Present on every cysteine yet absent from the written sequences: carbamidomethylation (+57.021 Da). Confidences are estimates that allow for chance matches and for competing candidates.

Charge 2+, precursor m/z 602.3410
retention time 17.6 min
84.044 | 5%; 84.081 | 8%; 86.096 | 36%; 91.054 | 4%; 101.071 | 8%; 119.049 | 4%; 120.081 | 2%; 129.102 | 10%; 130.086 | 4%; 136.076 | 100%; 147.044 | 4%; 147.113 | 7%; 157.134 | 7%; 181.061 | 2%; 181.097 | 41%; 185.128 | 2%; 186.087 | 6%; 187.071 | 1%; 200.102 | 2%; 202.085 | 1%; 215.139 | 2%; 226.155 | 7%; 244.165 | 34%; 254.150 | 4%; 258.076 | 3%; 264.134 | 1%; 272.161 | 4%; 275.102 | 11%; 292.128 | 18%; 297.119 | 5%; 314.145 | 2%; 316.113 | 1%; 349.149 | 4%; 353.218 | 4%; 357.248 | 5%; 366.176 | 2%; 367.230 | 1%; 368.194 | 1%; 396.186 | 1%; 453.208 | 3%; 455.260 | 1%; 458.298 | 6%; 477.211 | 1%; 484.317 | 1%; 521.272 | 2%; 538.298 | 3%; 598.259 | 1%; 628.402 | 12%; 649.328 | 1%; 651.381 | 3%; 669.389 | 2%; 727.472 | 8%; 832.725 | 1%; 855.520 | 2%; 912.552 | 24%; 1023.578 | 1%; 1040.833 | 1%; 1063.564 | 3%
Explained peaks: 84.044 is imm Q-NH3, 84.081 is imm K-NH3, 86.096 is imm L/I, 101.071 is imm Q, 129.102 is y1-H2O, 130.086 is y1-NH3, 136.076 is imm Y, 147.113 is y1, 186.087 is int QG, 215.139 is int IT, 226.155 is y2-H2O, 244.165 is y2, 254.150 is int GIT-H2O, 264.134 is a2, 272.161 is int GIT, 275.102 is b2-NH3, 292.128 is b2, 314.145 is int QGQ, 349.149 is b3, 357.248 is y3, 458.298 is y4, 477.211 is b4, 628.402 is y6, 727.472 is y7, 855.520 is y8, 912.552 is y9, 1023.578 is y10-NH3
Best match: YQGQVGITLPK
Assignment confidence: 99%
Alternative assignments: none
Chemical formula: C55H90N14O16; Precursor mass error: +1.3 ppm; Cleavages seen: 8 of 10; From protein: dCTP deaminase (dcd, O25136); Protein's organism: Helicobacter pylori; Measured neutral mass: 1202.667 Da; Residues whose order the peaks leave open: Y1-Q2, G6-I7

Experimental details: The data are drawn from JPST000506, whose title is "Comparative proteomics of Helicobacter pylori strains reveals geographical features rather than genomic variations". Sample conditions: organism: Helicobacter pylori. Digest: trypsin.